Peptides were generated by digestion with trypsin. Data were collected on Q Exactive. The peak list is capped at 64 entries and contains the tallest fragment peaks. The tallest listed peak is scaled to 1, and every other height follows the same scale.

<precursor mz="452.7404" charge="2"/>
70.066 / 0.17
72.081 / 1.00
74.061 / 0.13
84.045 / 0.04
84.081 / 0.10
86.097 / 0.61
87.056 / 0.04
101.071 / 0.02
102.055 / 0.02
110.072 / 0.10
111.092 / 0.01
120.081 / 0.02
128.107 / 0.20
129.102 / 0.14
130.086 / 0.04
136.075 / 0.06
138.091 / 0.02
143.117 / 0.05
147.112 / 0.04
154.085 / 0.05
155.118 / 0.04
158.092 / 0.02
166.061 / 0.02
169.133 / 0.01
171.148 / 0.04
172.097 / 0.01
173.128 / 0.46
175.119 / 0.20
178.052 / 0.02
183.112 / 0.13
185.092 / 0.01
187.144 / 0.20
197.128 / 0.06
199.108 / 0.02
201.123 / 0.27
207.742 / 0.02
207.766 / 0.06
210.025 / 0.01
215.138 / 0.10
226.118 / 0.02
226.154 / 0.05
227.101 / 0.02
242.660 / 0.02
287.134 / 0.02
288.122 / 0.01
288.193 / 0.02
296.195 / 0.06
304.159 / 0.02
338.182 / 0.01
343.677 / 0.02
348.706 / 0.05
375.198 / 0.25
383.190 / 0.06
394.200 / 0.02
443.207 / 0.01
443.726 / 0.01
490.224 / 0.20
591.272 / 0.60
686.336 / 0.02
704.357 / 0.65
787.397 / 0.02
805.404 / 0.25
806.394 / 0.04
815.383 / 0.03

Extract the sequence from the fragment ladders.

Precursor (2+) at m/z 452.7404: neutral mass 903.466 Da.

y series, read from the C-terminus, starting from water plus a proton (19.018):
y1 175.119: +156.101 = R
y2 304.159: +129.040 = E
y3 375.198: +71.039 = A
y4 490.224: +115.026 = D
y5 591.272: +101.048 = T
y6 704.357: +113.085 = L/I
y7 805.404: +101.047 = T
What is left from the last y ion to MH+: 99.07 = V

The peptide comes out as VTLTDAER, calculated mass 903.466 Da. The steps do not tell L from I, so the letters chosen there are not shown by the ladders.

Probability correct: 99%
Labelled peaks: y1 (175.119) | y2 (304.159) | y3 (375.198) | y4 (490.224) | y5 (591.272) | y6 (704.357) | y7 (805.404) | b2 (201.123) | y1-NH3 (158.092) | y2-NH3 (287.134) | y6-H2O++ (343.677) | y7-H2O (787.397) | y7-H2O++ (394.200) | b2-H2O (183.112) | b3-H2O (296.195) | a2 (173.128) | int(TL-CO) (187.144) | int(TL-H2O) (197.128) | int(TL) (215.138) | immonium V (72.081) | immonium T (74.061) | immonium E-H2O (84.045) | immonium L/I (86.097) | immonium E (102.055)